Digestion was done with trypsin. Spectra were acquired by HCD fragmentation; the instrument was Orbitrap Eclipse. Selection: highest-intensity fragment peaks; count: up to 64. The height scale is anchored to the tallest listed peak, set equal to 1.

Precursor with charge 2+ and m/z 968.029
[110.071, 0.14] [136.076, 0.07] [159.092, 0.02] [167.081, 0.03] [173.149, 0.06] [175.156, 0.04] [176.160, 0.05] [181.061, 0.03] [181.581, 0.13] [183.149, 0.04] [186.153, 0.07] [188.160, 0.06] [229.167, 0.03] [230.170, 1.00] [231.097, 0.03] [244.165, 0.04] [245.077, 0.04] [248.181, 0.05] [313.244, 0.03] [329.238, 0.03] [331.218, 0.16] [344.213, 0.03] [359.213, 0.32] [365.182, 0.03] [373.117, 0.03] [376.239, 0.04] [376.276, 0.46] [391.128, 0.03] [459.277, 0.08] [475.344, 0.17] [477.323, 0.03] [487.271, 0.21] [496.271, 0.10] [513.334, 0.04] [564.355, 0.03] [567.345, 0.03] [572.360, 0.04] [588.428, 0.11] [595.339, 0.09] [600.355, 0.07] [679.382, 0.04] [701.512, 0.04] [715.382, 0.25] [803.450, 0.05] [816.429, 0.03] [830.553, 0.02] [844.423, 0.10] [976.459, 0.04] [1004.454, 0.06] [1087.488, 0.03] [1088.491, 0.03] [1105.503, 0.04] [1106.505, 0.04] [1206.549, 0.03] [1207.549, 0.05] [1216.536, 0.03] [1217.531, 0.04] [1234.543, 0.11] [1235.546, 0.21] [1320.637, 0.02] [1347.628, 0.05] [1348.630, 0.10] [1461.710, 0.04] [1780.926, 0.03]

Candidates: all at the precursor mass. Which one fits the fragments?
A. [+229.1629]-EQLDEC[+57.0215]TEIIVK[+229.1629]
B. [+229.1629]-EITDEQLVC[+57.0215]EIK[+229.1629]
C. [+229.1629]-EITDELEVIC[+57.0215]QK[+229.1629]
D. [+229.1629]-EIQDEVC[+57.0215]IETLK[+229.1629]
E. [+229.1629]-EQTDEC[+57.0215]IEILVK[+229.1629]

(A)
Ion types: b and y; matched: 14 for A, 2 for B, 2 for C, 5 for D and 10 for E.

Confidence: almost certain
Interpreted peaks: 230.170 (tag ion), 231.097 (internal TE), 245.077 (internal DE), 331.218 (a1), 359.213 (b1), 373.117 (internal EC[+57.0215]T-H2O), 376.276 (y1), 391.128 (internal EC[+57.0215]T), 459.277 (a2), 475.344 (y2), 487.271 (b2), 572.360 (a3), 588.428 (y3), 600.355 (b3), 701.512 (y4), 715.382 (b4), 816.429 (a5), 830.553 (y5), 844.423 (b5), 976.459 (a6), 1004.454 (b6), 1087.488 (b7-H2O), 1088.491 (b7-H2O isotope), 1105.503 (b7), 1106.505 (b7 isotope), 1206.549 (a8), 1216.536 (b8-H2O), 1234.543 (b8), 1347.628 (b9)